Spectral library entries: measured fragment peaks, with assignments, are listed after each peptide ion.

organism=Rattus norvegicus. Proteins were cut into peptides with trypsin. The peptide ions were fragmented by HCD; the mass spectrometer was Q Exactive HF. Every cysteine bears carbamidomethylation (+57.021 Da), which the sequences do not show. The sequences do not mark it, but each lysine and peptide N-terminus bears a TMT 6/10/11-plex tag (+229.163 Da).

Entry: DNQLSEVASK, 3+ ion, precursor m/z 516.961
peak 534.346 100 y3
peak 463.309 99 y2
peak 587.299 76 b3
peak 376.276 68 y1
peak 916.458 52 b6
peak 589.362 49
peak 230.171 44 tag ion
peak 588.370 35
peak 110.072 32
peak 700.386 30 b4
peak 217.127 28
peak 295.140 21
peak 216.665 21
peak 633.415 21 y4
peak 102.055 20 Imm-E
peak 883.488 18
peak 769.407 18 b5-H2O
peak 175.119 17
peak 385.205 17
peak 787.412 17 b5
peak 217.083 17 int SE
peak 199.071 16 int SE-H2O
peak 216.685 16
peak 476.267 15
peak 248.181 14
peak 459.242 14 b2
peak 226.119 13
peak 672.373 13
peak 216.644 11
peak 501.327 11
peak 136.076 11
peak 849.491 10 y6
peak 201.124 10 int LS
peak 304.302 10
peak 888.465 10 a6
peak 696.857 10
peak 115.087 10
peak 442.251 10
peak 762.449 10 y5
peak 120.081 9
peak 356.225 9
peak 350.695 9
peak 695.363 9
peak 561.275 9
peak 376.693 8
peak 101.072 8 Imm-Q
peak 653.385 8
peak 559.303 8 a3
peak 571.349 8
peak 294.152 8
peak 217.161 8
peak 328.185 7
peak 253.130 7
peak 901.503 7
peak 329.238 7
peak 533.344 7
peak 173.129 7 int LS-CO
peak 814.470 7
peak 251.102 7
peak 634.410 6
peak 877.477 6
peak 199.051 6
peak 475.343 6
peak 649.371 6
Confidence: 99%

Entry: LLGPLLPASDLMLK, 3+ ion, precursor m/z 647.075
peak 836.582 100 b6
peak 376.276 88 y1
peak 723.497 76 b5
peak 489.361 74 y2
peak 620.403 52 y3
peak 371.157 50 int PASD
peak 230.171 24 tag ion
peak 169.097 23 int PA
peak 513.362 23 b3
peak 120.081 21
peak 353.146 19
peak 733.491 17 y4
peak 1103.633 17 y8
peak 695.500 16 a5
peak 141.103 15 int PA-CO
peak 343.256 14 b1
peak 935.541 13 y6
peak 484.242 13 int PASDL
peak 808.590 13 a6
peak 1206.731 12 b10
peak 456.338 11 b2
peak 456.249 11
peak 256.129 10 int PAS
peak 263.140 10
peak 848.516 10 y5
peak 715.435 8
peak 1006.585 7 y7
peak 675.404 7
peak 505.319 7
peak 104.053 6 Imm-M
peak 473.329 6
peak 183.149 6 int PL-CO
peak 229.154 6
peak 418.793 6
peak 136.076 6
peak 211.144 6 int PL
peak 602.356 5
peak 552.325 5 y8^2
peak 315.260 5 a1
peak 809.582 5
peak 305.710 5
peak 835.572 5
peak 806.463 5
peak 163.111 5
peak 304.281 4
peak 652.423 4
peak 725.491 4
peak 1207.719 4
peak 375.273 4
peak 619.395 4
peak 304.318 4
peak 478.272 4
peak 238.119 4 int PAS-H2O
peak 615.277 4
peak 376.222 4
peak 433.297 4
peak 316.150 4 int SDL
peak 442.760 4
peak 198.076 4
peak 201.122 3
peak 248.181 3
peak 692.385 3
peak 176.160 3
peak 159.091 3
Confidence: 99%

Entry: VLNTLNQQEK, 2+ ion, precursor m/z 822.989
peak 230.171 100 tag ion
peak 814.478 96 p-NH3^2
peak 329.239 68 b1
peak 376.276 55 y1
peak 1487.846 46
peak 442.324 38 b2
peak 806.427 38
peak 1316.741 37 y9
peak 301.244 31 a1
peak 875.480 27 y5
peak 1203.652 26 y8
peak 657.415 25 b4
peak 556.368 24 b3
peak 813.987 24 p-H2O^2
peak 505.319 21 y2
peak 770.502 20 b5
peak 175.119 18
peak 633.379 17 y3
peak 988.563 17 y6
peak 1486.848 16
peak 790.484 16
peak 544.332 16
peak 761.437 15 y4
peak 884.543 15 b6
peak 1491.791 15
peak 1089.615 15 y7
peak 691.401 14
peak 1269.697 13 b9
peak 1012.593 12 b7
peak 1415.815 11
peak 1472.791 10
peak 800.980 10
peak 790.997 10
peak 805.462 8
peak 1059.563 8
peak 216.668 8
peak 1417.704 8
peak 588.320 8
peak 457.299 7
peak 216.648 7
peak 1470.812 7
peak 1140.656 7 b8
peak 176.160 7
peak 744.418 7 y4-NH3
peak 344.213 7
peak 175.157 6
peak 1287.710 6
peak 655.332 6
peak 795.422 6
peak 771.493 6
peak 885.533 6
peak 794.430 5
peak 629.417 5 a4
peak 800.475 5
peak 317.203 5
peak 709.402 5
peak 430.287 5
peak 1469.819 4
peak 897.526 4
peak 1146.591 4
peak 784.443 4
peak 858.460 4 y5-NH3
peak 248.182 4
peak 229.168 4
Confidence: 99%

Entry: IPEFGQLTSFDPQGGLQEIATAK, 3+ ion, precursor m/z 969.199
peak 624.393 100
peak 477.324 60
peak 737.478 54
peak 376.276 52 y1
peak 808.517 50
peak 928.930 50
peak 937.558 40
peak 619.400 32 y4
peak 735.858 28
peak 694.410 23
peak 621.803 21
peak 864.407 20
peak 595.342 20
peak 800.381 20
peak 1464.763 19 b11
peak 343.255 19 b1
peak 548.363 18 y3
peak 548.267 18
peak 607.804 18
peak 1242.597 18
peak 1038.507 17
peak 809.423 15
peak 1049.995 15
peak 985.471 15
peak 1050.645 15
peak 258.109 14
peak 447.314 14 y2
peak 230.170 14 tag ion
peak 732.482 14 y5
peak 1355.682 13
peak 808.889 12
peak 1179.682 12
peak 1470.711 12
peak 901.502 11 b6
peak 721.417 11 y12^2
peak 861.525 11 y6
peak 809.510 11
peak 923.483 10
peak 216.754 10
peak 920.408 9
peak 1051.673 9
peak 1050.466 9
peak 1014.586 9 b7
peak 1085.513 9
peak 120.081 9 Imm-F
peak 1599.748 9
peak 226.119 8
peak 1095.525 8
peak 919.925 7
peak 678.347 7
peak 480.314 7
peak 989.587 7 y7
peak 240.099 6
peak 1216.710 6 y10
peak 371.191 6 int LQE
peak 1441.814 6 y12
peak 855.902 6
peak 373.135 5
peak 519.755 5
peak 569.354 5 b3
peak 914.930 5
peak 810.410 5
peak 314.172 5 int EIA
peak 919.558 5
Confidence: 99%

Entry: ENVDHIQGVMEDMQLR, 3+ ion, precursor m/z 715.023
peak 110.072 100 Imm-H
peak 412.710 90 b5^2
peak 687.347 74 b4
peak 732.430 55
peak 699.426 52
peak 1078.504 44 y9
peak 230.171 40 tag ion
peak 376.277 36
peak 824.412 35 b5
peak 248.181 34
peak 1206.563 32 y10
peak 922.415 28 y7
peak 398.712 27
peak 688.363 26
peak 561.792 24 b8^2
peak 484.239 20
peak 469.252 19 b6^2
peak 1189.540 18 y10-NH3
peak 533.281 18 b7^2
peak 547.304 17 y4
peak 175.119 17 y1
peak 120.081 15
peak 433.298 14
peak 1273.713 14
peak 312.670 13
peak 490.316 13
peak 487.266 12
peak 652.389 12
peak 1274.691 11
peak 791.372 11 y6
peak 136.077 10
peak 217.651 9
peak 156.077 9
peak 937.499 9 b6
peak 662.324 8 y5
peak 611.326 8 b9^2
peak 217.624 8
peak 624.339 8
peak 1021.500 8
peak 584.397 8
peak 471.317 7
peak 323.173 7
peak 400.277 7
peak 889.010 7
peak 597.329 7
peak 778.402 7
peak 1272.705 7
peak 665.355 7
peak 847.454 7
peak 712.361 7
peak 1031.576 6
peak 704.398 6
peak 455.254 6
peak 1319.651 6 y11
peak 1275.715 6
peak 1188.554 6 y10-H2O
peak 706.913 6
peak 589.345 6
peak 1022.490 6
peak 101.072 6 Imm-Q
peak 703.355 6
peak 603.408 5
peak 806.403 5 b5-H2O
peak 288.203 5 y2
Confidence: 99%